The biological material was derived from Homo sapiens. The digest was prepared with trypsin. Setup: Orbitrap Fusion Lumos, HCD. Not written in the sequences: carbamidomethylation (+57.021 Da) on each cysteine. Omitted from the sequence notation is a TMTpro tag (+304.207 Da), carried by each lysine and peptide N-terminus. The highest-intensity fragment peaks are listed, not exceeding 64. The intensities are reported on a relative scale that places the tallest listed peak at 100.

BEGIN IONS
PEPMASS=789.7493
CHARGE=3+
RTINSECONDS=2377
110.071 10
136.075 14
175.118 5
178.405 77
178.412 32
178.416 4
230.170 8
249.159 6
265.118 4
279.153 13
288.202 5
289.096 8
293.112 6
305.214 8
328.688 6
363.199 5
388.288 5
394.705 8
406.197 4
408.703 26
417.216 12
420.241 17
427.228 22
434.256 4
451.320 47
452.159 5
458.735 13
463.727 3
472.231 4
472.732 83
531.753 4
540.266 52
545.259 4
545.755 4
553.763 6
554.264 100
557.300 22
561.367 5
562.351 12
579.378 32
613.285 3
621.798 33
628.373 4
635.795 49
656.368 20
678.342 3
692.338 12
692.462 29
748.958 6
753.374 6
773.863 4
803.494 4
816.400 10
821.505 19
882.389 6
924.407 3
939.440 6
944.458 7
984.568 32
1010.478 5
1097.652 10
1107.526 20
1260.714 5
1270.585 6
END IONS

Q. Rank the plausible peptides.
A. N(deam)HVCQYYIYELQK (0.99)

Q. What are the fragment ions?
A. b6++ 554.26, b5++ 472.73, b7++ 635.80, y1 451.32, y5 984.57, y2 579.38, y3 692.46, b4++ 408.70, b2 557.30, b3 656.37, b6 1107.53, y4 821.51, b1 420.24, Y immonium 136.08, b2++ 279.15, b8++ 692.34, y2-NH3 562.35, y6 1097.65, b4 816.40, H immonium 110.07, whole tag 305.21, int(CQ) 289.10, b5 944.46, int(YE) 293.11, b7 1270.59, b3++ 328.69, int(CQY) 452.16, y7 1260.71, y2-H2O 561.37, y4-H2O 803.49, a3 628.37, b6-NH3++ 545.76, b6-H2O++ 545.26, int(IYE) 406.20, int(YE-CO) 265.12, b9++ 773.86, b5-H2O++ 463.73

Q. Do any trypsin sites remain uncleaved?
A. No.

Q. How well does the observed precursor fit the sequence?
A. Calculated m/z 789.7481 implies an error of +1.5 ppm.

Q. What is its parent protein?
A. Structural maintenance of chromosomes protein 4 (SMC4, Q9NTJ3), residues 320 to 332.

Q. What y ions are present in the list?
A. y1, y2, y3, y4, y5, y6 and y7.